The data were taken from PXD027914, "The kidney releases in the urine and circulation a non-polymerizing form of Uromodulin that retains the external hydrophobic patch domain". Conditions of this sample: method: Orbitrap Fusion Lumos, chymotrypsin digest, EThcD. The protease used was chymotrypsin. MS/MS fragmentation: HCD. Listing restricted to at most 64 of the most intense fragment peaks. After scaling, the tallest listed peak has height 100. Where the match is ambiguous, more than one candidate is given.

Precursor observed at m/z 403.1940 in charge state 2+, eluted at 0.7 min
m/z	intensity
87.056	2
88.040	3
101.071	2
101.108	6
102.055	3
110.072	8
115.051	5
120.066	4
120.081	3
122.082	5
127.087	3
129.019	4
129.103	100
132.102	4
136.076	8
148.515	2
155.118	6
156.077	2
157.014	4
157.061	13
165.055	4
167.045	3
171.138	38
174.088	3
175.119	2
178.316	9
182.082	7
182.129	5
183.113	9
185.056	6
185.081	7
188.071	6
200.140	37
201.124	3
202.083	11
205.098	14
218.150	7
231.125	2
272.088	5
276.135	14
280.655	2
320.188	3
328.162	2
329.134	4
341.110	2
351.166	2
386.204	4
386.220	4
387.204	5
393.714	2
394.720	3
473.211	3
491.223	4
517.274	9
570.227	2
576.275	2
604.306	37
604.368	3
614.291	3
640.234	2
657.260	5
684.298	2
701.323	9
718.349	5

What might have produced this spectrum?
SNSNRDL, 99%

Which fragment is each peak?
immonium N 87.056, immonium D 88.040, y1 132.102, a2 174.088, b2-NH3 185.056, b2 202.083, b3-NH3 272.088, b6-NH3^2 329.134, y6-NH3^2 351.166, y3-NH3 386.204, SNRD internal 473.211, y4 517.274, y5 604.306, b6-NH3 657.260, y6-NH3 701.323, y6 718.349

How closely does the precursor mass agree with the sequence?
The calculated m/z equals 403.1936; accordingly, the error equals +1.1 ppm.